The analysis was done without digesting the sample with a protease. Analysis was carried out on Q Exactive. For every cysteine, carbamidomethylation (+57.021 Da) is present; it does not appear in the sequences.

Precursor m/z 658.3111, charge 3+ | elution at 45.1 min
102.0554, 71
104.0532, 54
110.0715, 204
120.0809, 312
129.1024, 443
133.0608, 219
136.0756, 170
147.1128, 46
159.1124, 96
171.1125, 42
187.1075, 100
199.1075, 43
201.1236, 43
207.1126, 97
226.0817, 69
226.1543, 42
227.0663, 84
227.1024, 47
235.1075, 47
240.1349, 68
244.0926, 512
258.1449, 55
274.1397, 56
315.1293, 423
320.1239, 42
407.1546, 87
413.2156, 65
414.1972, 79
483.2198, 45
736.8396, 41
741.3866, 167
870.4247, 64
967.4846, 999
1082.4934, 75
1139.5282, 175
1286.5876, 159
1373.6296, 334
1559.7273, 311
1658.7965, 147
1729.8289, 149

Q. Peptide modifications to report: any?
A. None.

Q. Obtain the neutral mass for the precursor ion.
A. 1971.911 Da, which is the difference m/z − 1.00728 multiplied by 3.

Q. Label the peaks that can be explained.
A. 967.4846 is y9, 244.0926 is b2, 129.1024 is y1-H2O, 315.1293 is b3, 1373.6296 is y13, 120.0809 is F immonium, 1559.7273 is y15, 110.0715 is H immonium, 1139.5282 is y11, 741.3866 is y7, 1286.5876 is y12, 1729.8289 is y17, 1658.7965 is y16, 187.1075 is int. VS, 207.1126 is y3++, 159.1124 is int. VS-CO, 407.1546 is int. SFGD, 227.0663 is b2-NH3, 414.1972 is b4, 1082.4934 is y10, 102.0554 is E immonium, 226.0817 is b2-H2O, 413.2156 is y3, 870.4247 is y8, 274.1397 is int. SVS, 258.1449 is y2-H2O, 227.1024 is int. PE, 235.1075 is int. SF, 147.1128 is y1, 483.2198 is b5-H2O, 199.1075 is int. PE-CO, 320.1239 is int. FGD, 171.1125 is int. AV

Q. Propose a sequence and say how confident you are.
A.
- DQAVSVSFGDPEGSALHEK - very strong, 99%